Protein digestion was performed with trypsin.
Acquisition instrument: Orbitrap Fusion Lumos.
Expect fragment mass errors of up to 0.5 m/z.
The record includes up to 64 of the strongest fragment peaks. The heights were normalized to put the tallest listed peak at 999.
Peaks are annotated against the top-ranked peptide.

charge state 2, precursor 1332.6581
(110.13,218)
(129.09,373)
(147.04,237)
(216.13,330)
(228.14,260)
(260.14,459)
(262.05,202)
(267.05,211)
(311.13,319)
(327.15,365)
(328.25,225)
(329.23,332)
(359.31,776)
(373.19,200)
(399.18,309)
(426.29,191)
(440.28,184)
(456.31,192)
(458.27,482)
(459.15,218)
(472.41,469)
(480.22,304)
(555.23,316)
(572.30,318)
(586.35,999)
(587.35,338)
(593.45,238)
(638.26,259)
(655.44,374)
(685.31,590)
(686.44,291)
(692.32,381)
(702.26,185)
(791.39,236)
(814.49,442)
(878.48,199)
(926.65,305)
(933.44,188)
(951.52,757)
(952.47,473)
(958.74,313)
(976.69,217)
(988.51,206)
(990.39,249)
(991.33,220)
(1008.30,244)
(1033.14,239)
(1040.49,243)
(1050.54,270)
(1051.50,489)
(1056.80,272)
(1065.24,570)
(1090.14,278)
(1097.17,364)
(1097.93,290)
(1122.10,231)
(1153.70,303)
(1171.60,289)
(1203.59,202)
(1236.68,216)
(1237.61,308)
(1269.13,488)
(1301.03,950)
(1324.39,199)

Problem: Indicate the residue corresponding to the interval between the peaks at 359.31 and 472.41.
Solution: With a residue mass of 113.08, leucine or isoleucine (L/I) matches the gap of 113.10.

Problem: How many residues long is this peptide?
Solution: 23 residues in total.

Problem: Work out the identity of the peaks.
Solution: 147.04 = y1 +K | 260.14 = y2 +L | 359.31 = y3 +V | 472.41 = y4 +I | 586.35 = y5 +N | 685.31 = y6 +V | 814.49 = y7 +E | 951.52 = y8 +H | 1050.54 = y9 +V | 1236.68 = y11 +GE | 216.13 = b2 +SK | 329.23 = b3 +L | 458.27 = b4 +E | 572.30 = b5 +N | 1051.50 = b9 | 990.39 = b17^2 | 1097.17 = b19^2 +VN | 1153.70 = b20^2 +I | 129.09 = y1-18 | 311.13 = b3-18 | 440.28 = b4-18 | 555.23 = b5-17 | 702.26 = b6-17 | 110.13 = imm(H) | 587.35 = y5 isotope | 686.44 = y6 isotope | 952.47 = y8 isotope

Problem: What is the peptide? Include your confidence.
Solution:
- SKLENM(+15.99)FANM(+15.99)TEGEVHEVNIVLK [almost certain]